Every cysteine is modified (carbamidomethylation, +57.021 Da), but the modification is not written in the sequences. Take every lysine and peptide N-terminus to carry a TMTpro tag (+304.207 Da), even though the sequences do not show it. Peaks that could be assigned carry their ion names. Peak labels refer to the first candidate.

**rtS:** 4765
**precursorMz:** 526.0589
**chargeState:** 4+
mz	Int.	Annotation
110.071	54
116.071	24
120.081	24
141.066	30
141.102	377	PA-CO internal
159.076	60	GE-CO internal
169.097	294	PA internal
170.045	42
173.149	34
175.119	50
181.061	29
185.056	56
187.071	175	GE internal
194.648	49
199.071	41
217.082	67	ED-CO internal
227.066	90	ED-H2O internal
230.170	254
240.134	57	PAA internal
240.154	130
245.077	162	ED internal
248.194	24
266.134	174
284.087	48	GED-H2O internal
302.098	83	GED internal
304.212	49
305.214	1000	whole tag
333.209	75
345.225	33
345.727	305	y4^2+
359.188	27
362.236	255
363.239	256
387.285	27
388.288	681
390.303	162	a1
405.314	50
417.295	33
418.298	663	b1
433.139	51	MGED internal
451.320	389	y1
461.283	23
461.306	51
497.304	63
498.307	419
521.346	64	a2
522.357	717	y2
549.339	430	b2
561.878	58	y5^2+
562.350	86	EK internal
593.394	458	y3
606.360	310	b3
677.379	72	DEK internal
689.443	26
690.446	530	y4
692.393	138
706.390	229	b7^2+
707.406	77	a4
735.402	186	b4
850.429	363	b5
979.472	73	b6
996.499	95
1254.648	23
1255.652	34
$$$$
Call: LMGEDEKPAAK, probability 99%
Formula: C74[13C]21H160N16[15N]6O27S
Mass error: -0.3 ppm
Matched intensity: 69%
Precursor neutral mass: 2100.206 Da
Stretches of unproven order: none

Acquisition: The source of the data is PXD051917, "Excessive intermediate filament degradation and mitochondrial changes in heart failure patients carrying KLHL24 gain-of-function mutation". Sample organism: Homo sapiens. Proteolytic enzyme: trypsin. Mass spectrometer: Orbitrap Exploris 480. Fragmentation method: HCD.